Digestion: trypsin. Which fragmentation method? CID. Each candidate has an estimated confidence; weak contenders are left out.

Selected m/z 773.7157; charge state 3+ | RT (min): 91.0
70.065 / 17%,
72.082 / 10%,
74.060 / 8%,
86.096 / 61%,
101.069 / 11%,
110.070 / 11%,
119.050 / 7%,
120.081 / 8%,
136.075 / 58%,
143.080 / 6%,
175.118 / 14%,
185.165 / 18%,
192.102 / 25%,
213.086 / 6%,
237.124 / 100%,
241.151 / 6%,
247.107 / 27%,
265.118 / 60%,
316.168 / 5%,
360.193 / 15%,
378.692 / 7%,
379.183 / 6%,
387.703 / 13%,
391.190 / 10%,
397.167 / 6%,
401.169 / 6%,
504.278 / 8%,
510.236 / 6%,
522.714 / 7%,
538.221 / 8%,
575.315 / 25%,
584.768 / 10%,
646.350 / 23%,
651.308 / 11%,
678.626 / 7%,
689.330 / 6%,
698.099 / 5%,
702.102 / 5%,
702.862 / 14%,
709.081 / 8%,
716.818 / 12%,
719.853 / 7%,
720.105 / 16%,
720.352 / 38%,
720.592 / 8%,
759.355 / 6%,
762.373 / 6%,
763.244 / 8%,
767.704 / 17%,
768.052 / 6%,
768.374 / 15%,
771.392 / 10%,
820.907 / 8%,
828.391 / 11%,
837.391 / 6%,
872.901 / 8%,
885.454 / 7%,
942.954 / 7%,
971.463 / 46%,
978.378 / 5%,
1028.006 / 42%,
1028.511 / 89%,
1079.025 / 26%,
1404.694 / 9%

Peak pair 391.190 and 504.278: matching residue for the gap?
Observed 113.088, residue mass 113.084, matched to leucine or isoleucine (L/I).

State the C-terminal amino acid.
Arginine, i.e. R.

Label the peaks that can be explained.
175.118 = y1 +R; 391.190 = y3 +ES; 504.278 = y4 +L; 575.315 = y5 +A; 646.350 = y6 +A; 387.703 = y7^2+ +Q; 1404.694 = y13; 702.862 = y13^2+; 771.392 = y14^2+ +H; 820.907 = y15^2+ +V; 885.454 = y16^2+ +E; 942.954 = y17^2+ +D; 971.463 = y18^2+ +G; 1028.006 = y19^2+ +L; 265.118 = b2 +YT; 716.818 = b13^2+; 837.391 = b15^2+ +LQ; 872.901 = b16^2+ +A; 762.373 = y14-H2O^2+; 247.107 = b2-H2O; 360.193 = b3-H2O; 828.391 = b15-H2O^2+; 237.124 = a2; 767.704 = parent-H2O^3+; 768.052 = parent-NH3^3+; 143.080 = internal AA; 70.065 = imm P; 72.082 = imm V; 74.060 = imm T; 86.096 = imm L/I; 101.069 = imm Q; 110.070 = imm H; 120.081 = imm F; 136.075 = imm Y; 1028.511 = y19^2+ iso1

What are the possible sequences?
{"YTLGDEVHPAFSDLQAALESR": "99%"}